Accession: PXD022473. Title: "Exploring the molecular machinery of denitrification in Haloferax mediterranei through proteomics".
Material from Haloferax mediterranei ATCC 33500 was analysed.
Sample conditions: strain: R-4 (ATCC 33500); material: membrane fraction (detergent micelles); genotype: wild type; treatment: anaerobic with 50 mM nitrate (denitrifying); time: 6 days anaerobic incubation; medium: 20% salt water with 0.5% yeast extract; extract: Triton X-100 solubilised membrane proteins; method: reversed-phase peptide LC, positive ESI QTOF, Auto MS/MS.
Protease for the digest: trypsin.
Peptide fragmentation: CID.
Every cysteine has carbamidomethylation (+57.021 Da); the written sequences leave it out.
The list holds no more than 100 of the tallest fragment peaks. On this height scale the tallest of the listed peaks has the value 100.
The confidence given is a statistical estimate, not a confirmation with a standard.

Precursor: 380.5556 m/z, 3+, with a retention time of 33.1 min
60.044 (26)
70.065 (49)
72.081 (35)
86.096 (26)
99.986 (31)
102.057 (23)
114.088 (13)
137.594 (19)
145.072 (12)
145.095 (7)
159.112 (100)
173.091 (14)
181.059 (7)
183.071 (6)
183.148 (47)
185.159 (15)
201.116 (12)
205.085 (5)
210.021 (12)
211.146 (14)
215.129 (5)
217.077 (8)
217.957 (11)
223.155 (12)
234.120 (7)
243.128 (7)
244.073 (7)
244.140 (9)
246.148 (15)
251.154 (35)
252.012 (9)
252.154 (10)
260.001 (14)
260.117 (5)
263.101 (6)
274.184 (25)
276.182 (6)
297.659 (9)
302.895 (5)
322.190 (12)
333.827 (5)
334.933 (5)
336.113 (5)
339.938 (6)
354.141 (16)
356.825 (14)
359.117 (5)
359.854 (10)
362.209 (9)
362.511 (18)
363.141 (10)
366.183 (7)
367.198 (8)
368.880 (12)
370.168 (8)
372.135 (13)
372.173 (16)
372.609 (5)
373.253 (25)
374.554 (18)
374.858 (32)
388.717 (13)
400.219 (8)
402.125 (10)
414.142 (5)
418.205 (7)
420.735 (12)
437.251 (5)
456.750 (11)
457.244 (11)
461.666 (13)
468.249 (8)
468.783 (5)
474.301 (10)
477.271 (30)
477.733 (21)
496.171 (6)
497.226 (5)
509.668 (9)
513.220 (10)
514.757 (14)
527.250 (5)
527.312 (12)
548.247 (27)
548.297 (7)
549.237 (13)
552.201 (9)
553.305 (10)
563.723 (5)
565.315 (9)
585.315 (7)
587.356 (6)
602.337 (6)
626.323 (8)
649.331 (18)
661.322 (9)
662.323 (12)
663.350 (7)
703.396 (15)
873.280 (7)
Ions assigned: 274.184 -> y2 +VR | 137.594 -> y2^2 | 373.253 -> y3 +V | 474.301 -> y4 +T | 703.396 -> y7 +AGT | 420.735 -> y8^2 +H | 477.271 -> y9^2 +L | 437.251 -> b4 | 565.315 -> b6 +AG | 60.044 -> a1 | 159.112 -> a2 | 374.554 -> p-H2O^3 | 72.081 -> imm(V) | 86.096 -> imm(L/I)
Best candidate: SVLHAGTTVVR
Reliability: almost certain
Molecular formula: C49H86N16O15
Mass error: -0.8 ppm
Matched intensity: 27%
Measured neutral mass: 1138.645 Da
Order taken from the database: S1-V2, A5-G6, V10-R11